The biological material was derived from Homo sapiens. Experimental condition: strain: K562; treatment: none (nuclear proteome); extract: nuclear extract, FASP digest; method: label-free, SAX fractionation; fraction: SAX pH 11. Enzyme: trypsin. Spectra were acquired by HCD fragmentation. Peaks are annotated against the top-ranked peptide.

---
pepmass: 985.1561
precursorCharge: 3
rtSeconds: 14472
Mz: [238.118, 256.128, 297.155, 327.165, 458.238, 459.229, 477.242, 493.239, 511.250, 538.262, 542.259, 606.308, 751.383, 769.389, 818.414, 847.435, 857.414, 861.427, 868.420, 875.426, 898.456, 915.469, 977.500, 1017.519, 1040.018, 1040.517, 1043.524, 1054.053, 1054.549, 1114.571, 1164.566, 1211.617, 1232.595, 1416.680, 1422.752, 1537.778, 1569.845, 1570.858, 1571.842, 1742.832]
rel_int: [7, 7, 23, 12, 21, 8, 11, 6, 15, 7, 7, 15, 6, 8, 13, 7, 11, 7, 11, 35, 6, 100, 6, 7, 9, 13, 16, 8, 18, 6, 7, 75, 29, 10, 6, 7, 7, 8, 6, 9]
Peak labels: 477.242 y5; 818.414 y8 +PML; 915.469 y9 +P; 458.238 y9²⁺; 1043.524 y10 +Q; 1114.571 y11 +A; 1211.617 y12 +P; 606.308 y12²⁺; 1537.778 y16; 769.389 y16²⁺; 861.427 y18²⁺ +PS; 1040.018 y21²⁺ +PPY; 875.426 b8; 1232.595 b11 +PPY; 1416.680 b13 +PS; 1742.832 b17; 459.229 y5-H2O; 857.414 b8-H2O; 847.435 a8; 238.118 int PTG-H2O; 256.128 int PTG; 297.155 int PAQ; 327.165 int PTGA; 511.250 int PSPTGA; 542.259 int PPYPS; 1040.517 y21²⁺ 13C
Best hit: FPTAPPTYPPYPSPTGAPAQPPMLGASSR - 90%
Modifications: none
Elemental formula: C136H201N33O39S
Theoretical neutral mass: 2952.4480 Da
Share of listed intensity explained: 82%
Cleavages seen: 9 of 28
Protein match: Histone-lysine N-methyltransferase 2D (KMT2D, O14686)
Taxon: Homo sapiens
Observed mass: 2952.446 Da